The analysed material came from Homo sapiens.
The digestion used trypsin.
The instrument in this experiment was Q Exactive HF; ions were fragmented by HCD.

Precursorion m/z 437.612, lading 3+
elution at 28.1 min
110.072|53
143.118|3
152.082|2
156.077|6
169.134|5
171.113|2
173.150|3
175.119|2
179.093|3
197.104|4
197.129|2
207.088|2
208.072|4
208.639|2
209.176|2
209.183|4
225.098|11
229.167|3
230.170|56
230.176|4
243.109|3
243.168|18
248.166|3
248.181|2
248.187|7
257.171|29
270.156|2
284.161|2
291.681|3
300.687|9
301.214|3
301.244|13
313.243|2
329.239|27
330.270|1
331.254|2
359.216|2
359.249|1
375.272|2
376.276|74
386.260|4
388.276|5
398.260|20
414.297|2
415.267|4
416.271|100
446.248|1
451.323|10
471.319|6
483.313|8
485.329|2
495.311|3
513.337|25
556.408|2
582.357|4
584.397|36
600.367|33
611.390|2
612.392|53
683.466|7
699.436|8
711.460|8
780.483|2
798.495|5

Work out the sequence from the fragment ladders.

The precursor appears at m/z 437.612 with charge 3+; its neutral mass is 1309.814 Da.

y ions, from the C-terminus, starting at water plus a proton (19.018):
y1 376.276: +357.258 = K(+229.16)
y2 513.337: +137.061 = H
y3 600.367: +87.030 = S
y4 699.436: +99.069 = V
Taking the last y ion from MH+ leaves 611.39 = a gap of unknown composition

b series, reading in from the N-terminus, initial value a proton (1.007):
b1 329.239: +328.232 = V with the terminal +229.16
b2 416.271: +87.032 = S
b4 612.392: +196.121 = a gap, perhaps P + V
b5 711.460: +99.068 = V
b6 798.495: +87.035 = S
Remaining mass between the last b ion and MH+ - H2O: 494.32 = a gap, perhaps H + K(+229.16)

From these steps alone: [+229.1629]-VS(196.121 Da)VSHK[+229.1629].

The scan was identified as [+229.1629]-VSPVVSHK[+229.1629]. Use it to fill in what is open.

196.121: PV, 196.121 by calculation
The peptide's calculated mass is 1309.812 Da.

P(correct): 99%
Marked peaks:
110.072	imm. H
169.134	internal PV-28
197.104	internal SH-28
197.129	internal PV
207.088	internal SH-18
225.098	internal SH
230.170	cleaved tag
257.171	y(2)^2+
284.161	internal SPV
291.681	y(3)-18^2+
300.687	y(3)^2+
301.244	a(1)
329.239	b(1)
359.249	y(1)-17
376.276	y(1)
388.276	a(2)
398.260	b(2)-18
416.271	b(2)
485.329	a(3)
495.311	b(3)-18
513.337	y(2)
582.357	y(3)-18
584.397	a(4)
600.367	y(3)
612.392	b(4)
683.466	a(5)
699.436	y(4)
711.460	b(5)
780.483	b(6)-18
798.495	b(6)